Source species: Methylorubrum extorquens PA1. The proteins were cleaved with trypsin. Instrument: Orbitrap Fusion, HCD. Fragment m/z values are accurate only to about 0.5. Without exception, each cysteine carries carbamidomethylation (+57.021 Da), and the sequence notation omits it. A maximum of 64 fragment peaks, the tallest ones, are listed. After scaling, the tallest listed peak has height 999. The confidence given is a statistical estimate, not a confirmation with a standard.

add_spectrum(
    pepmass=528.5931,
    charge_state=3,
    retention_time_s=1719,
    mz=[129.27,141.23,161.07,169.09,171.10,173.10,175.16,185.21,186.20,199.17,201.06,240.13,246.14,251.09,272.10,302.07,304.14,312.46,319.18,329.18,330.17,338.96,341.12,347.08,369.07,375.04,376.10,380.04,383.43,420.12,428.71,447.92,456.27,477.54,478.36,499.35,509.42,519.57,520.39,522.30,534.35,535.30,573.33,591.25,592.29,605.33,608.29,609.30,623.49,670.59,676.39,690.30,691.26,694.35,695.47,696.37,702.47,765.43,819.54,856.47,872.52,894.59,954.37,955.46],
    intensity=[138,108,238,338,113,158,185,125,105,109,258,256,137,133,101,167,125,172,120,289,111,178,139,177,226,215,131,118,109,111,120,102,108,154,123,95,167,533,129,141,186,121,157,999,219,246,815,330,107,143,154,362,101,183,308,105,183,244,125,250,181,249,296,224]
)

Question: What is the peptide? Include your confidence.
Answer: AHLEATAAEVGTEER
Estimated confidence: confident

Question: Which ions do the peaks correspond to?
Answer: 591.25 -> y5; 690.30 -> y6; 894.59 -> b9; 605.33 -> b6-H2O; 765.43 -> b8; 592.29 -> y5 iso1; 534.35 -> y4; 175.16 -> y1; 694.35 -> b7; 312.46 -> b6++; 573.33 -> y5-H2O; 522.30 -> b5; 304.14 -> y2; 819.54 -> y7; 383.43 -> b8++; 447.92 -> b9++; 691.26 -> y6 iso1

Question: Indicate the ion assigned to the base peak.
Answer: Identity of m/z 591.25: y5 - the last 5 residues (GTEER), charge 1+.

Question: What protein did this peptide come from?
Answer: M48 family metalloprotease (KEC54_07755, A0AAX3WM41), residues 505 to 519; number of other genes with the same peptide: 1.